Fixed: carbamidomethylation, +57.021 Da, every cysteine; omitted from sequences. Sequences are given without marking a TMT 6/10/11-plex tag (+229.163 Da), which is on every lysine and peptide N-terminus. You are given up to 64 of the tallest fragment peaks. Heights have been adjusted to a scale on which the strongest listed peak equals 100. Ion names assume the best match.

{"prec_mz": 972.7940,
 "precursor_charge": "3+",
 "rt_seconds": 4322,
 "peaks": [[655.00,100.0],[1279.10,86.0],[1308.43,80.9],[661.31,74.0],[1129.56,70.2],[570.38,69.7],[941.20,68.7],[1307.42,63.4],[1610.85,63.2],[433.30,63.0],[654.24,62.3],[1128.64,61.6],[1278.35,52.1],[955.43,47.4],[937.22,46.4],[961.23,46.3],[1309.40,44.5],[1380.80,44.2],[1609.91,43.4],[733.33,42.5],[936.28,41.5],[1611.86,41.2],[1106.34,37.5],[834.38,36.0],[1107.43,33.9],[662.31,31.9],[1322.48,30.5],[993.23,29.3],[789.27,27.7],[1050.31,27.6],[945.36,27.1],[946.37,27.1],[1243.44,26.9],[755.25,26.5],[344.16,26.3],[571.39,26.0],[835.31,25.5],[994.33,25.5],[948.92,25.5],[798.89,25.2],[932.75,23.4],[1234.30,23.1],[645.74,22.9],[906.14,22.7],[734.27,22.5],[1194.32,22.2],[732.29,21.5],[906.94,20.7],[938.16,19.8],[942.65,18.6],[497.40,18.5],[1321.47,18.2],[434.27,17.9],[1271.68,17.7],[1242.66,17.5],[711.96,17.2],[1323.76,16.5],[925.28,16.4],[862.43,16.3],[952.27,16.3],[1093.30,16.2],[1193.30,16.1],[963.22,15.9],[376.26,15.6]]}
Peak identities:
y_1	376.26
y_2	433.30
y_3	570.38
y_4	733.33
y_5	834.38
y_6	963.22
y_7	1050.31
y_9	1307.42
y_9++	654.24
y_11++	755.25
y_14++	862.43
y_15++	906.14
y_19++	1093.30
y_20++	1128.64
b_1	344.16
b_4	732.29
b_5	789.27
b_6	936.28
b_7	993.23
b_8	1106.34
b_11	1321.47
b_21++	1242.66
y_6-H2O	945.36
b_3 or b_11++	661.31
b_9 or y_8-NH3	1193.30
y_2 13C	434.27
y_3 13C	571.39
y_4 13C	734.27
Call: NW(+15.99)DAGFGLSGASSNPCSETYHGK
Match probability: 0.70
Next best: n/a
Precursor neutral mass: 2915.360 Da

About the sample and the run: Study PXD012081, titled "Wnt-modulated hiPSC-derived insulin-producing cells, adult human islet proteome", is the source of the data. Sample from Homo sapiens. Recorded for this sample: run type: fraction series; material: hiPSC-derived pancreatic endocrine cells and adult pancreatic islets (mixed in TMT pool); extract: basic pH reversed-phase peptide fraction. The protease used was trypsin. Spectra were recorded on Orbitrap Fusion using CID fragmentation. Fragment m/z values are accurate only to about 0.5.